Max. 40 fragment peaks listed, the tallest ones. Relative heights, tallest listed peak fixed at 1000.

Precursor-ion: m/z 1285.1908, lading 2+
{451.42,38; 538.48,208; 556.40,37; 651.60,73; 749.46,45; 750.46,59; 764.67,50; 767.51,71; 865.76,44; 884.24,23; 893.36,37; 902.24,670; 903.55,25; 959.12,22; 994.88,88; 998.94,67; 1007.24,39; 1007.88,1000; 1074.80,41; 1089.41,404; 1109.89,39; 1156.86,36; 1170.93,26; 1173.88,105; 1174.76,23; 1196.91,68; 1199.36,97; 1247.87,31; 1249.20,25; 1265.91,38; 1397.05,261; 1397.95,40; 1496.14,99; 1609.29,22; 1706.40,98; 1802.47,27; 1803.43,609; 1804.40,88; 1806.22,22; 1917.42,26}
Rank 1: TAGYYPNPPLVLSSDETLISK[TMTpro] - 99%
PTMs: a TMTpro tag on K21
Molecular formula: C111[13C]7H186N24[15N]2O37
Calculated mass: 2568.3648 Da
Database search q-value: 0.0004
Source protein: 5'-nucleotidase domain-containing protein 1 (NT5DC1, Q5TFE4)
Protein positions: 435-455
Residues whose order the peaks leave open: T1-A2, L12-S13, I19-S20
Explained peaks: 1007.88 (y(16)²⁺) | 902.24 (y(14)²⁺) | 1803.43 (y(14)) | 1089.41 (y(17)²⁺) | 1397.05 (y(10)) | 538.48 (b(5)-H2O) | 1173.88 (b(11)) | 1496.14 (y(11)) | 1706.40 (y(13)) | 1199.36 (y(19)²⁺) | 1804.40 (y(14)+i) | 994.88 (y(6)) | 651.60 (y(3)) | 767.51 (b(7)) | 1196.91 (y(8)) | 998.94 (y(16)-H2O²⁺) | 750.46 (b(7)-NH3) | 764.67 (y(4)) | 749.46 (b(7)-H2O) | 865.76 (y(5)) | 1074.80 (b(10)) | 1397.95 (y(10)+i) | 1109.89 (y(7)) | 1265.91 (y(9)-H2O) | 451.42 (y(1)) | 893.36 (y(14)-H2O²⁺) | 556.40 (b(5)) | 1156.86 (b(11)-NH3) | 1917.42 (y(15)) | 1170.93 (y(18)²⁺) | 1174.76 (b(11)+i) | 1806.22 (b(17)) | 1609.29 (y(12))

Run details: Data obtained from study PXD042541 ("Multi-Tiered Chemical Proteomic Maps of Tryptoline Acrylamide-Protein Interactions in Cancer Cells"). Sample: Homo sapiens. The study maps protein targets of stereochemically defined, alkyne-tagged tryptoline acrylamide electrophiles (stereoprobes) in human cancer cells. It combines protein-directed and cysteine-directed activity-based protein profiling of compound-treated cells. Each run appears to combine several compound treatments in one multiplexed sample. Sample conditions: strain: Ramos; material: cells. The digestion used trypsin. Precursors were fragmented using CID. MS2 resolution: low (0.5 m/z tolerance).